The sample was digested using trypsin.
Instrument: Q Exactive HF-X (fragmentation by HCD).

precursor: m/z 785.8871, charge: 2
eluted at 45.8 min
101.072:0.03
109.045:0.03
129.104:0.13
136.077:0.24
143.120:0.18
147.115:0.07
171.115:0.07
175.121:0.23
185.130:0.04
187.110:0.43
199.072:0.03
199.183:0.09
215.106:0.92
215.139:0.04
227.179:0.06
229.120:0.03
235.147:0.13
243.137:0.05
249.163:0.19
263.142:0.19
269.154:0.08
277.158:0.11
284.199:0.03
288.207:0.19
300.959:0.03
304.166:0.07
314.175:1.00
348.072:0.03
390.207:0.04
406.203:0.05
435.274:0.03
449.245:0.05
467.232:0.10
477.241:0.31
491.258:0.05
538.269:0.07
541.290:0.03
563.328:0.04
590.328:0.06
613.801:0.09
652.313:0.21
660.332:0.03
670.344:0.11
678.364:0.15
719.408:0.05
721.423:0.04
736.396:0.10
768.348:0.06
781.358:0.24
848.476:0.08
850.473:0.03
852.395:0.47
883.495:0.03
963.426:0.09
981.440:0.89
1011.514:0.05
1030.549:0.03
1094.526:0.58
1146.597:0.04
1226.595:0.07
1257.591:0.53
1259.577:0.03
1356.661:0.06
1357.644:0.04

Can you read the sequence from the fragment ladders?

Neutral precursor mass: 1569.760 Da, from m/z 785.8871 at charge 2+.

y series (read from the C-terminus; start 19.018, water plus a proton):
y1 175.121: +156.103 = R
y2 304.166: +129.045 = E
y3 467.232: +163.066 = Y
y4 538.269: +71.037 = A
y5 652.313: +114.044 = N
y6 781.358: +129.045 = E
y7 852.395: +71.037 = A
y8 981.440: +129.045 = E
y9 1094.526: +113.086 = L/I
y10 1257.591: +163.065 = Y
y11 1356.661: +99.070 = V
Delta mass, final y ion to intact peptide (MH+): 214.11 = perhaps D + V (order unknown)

b ladder (N-terminus first), start = proton (1.007):
b2 215.106: +214.099 = perhaps D + V (order unknown)
b3 314.175: +99.069 = V
b4 477.241: +163.066 = Y
b5 590.328: +113.087 = L/I

Together the steps give <gap 214.099>VYLEAENAYER, with each open stretch written as its mass. Each L may be isoleucine.

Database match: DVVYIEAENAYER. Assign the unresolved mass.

214.099 Da is DV, whose residues add up to 214.095.
The whole peptide comes to 1569.731 Da, against 1569.760 measured.

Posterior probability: 0.99
Peak assignments:
175.121	y1
304.166	y2
467.232	y3
538.269	y4
652.313	y5
781.358	y6
852.395	y7
981.440	y8
1094.526	y9
1257.591	y10
1356.661	y11
215.106	b2
314.175	b3
477.241	b4
590.328	b5
963.426	y8-H2O
187.110	a2
449.245	a4
235.147	internal-VY-CO
243.137	internal-IE
249.163	internal-YI-CO
263.142	internal-VY
277.158	internal-YI
406.203	internal-YIE
136.077	imm(Y)